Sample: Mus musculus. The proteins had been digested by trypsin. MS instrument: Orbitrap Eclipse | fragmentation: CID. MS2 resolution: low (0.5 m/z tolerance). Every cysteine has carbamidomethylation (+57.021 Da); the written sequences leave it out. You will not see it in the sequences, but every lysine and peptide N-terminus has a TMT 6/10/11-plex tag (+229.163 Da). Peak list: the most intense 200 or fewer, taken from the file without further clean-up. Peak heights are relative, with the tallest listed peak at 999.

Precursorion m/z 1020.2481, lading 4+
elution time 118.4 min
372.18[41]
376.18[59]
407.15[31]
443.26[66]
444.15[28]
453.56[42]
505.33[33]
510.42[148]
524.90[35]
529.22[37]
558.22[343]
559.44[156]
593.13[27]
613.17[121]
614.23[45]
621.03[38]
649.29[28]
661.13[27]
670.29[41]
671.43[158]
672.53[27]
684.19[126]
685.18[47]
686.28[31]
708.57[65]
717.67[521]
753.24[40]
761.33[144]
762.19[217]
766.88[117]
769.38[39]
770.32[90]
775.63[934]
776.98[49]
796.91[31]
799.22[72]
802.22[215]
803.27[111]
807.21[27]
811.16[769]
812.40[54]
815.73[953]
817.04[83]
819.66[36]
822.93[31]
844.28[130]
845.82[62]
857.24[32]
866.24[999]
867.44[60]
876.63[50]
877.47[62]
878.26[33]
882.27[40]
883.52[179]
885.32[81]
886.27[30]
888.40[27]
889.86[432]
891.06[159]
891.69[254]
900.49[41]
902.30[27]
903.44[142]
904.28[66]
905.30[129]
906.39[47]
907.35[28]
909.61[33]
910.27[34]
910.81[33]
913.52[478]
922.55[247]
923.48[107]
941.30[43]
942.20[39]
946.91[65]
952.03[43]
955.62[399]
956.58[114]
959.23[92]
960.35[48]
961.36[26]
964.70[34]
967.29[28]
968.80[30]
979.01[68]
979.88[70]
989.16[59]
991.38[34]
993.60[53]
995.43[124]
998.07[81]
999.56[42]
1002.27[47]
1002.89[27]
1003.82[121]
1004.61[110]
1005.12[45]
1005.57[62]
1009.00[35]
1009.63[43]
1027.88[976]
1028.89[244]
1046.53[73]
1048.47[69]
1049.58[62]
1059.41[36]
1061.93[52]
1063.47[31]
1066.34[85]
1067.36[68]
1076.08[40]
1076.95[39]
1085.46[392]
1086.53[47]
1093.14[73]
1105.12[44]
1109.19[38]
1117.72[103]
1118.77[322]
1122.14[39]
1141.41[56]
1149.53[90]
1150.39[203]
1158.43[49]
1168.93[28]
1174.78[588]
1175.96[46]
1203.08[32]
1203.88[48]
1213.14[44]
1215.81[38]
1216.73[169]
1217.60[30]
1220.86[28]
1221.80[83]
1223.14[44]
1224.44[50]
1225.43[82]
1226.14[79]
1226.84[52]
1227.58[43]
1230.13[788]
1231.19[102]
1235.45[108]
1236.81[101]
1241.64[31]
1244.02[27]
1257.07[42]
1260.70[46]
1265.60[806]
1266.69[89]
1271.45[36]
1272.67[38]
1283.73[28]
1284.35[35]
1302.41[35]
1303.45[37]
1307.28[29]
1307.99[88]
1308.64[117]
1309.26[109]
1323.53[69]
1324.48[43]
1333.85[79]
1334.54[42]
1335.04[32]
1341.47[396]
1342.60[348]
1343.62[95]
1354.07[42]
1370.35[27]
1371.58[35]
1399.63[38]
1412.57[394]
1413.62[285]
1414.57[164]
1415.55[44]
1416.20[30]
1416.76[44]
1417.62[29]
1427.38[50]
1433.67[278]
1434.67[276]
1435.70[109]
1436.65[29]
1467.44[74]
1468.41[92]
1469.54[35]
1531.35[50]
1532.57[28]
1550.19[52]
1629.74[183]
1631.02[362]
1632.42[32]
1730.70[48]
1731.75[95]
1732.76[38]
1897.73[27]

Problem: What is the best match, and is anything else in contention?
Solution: AAADLMTYCDAHACEDPLITPVPTSENPFREK (confidence 99%)

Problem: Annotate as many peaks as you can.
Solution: y1 (376.18) | y2 (505.33) | y5 (905.30) | y6++ (510.42) | y8 (1235.45) | y10 (1433.67) | y12 (1629.74) | y12++ (815.73) | y13++ (866.24) | y14++ (922.55) | y16++ (1027.88) | y17++ (1085.46) | y18++ (1149.53) | y19++ (1230.13) | y20++ (1265.60) | y21+++ (889.86) | y22+++ (913.52) | b2 (372.18) | b3 (443.26) | b4 (558.22) | b6 (802.22) | b7 (903.44) | b8 (1066.34) | b10 (1341.47) | b11 (1412.57) | b12++ (775.63) | b13++ (811.16) | b15++ (955.62) | b18++ (1117.72) | b19++ (1174.78) | b20++ (1225.43) | b7-H2O (885.32) | b16-H2O++ (1003.82) | b5 or b10++ (671.43) | y10++ or y17-H2O+++ (717.67) | y18+++ or y11++ (766.88) | b6 iso1 (803.27) | b7-H2O iso1 (886.27) | b7 iso1 (904.28) | y5 iso1 (906.39) | b8 iso1 (1067.36) | b10 iso1 (1342.60) | b11 iso1 (1413.62) | y10 iso1 (1434.67)

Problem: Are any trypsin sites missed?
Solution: Total missed: 1 (after R30).

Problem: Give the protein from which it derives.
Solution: Guanine nucleotide-binding protein G(I)/G(S)/G(O) subunit gamma-3 (Gng3, P63216), residues 37 to 68.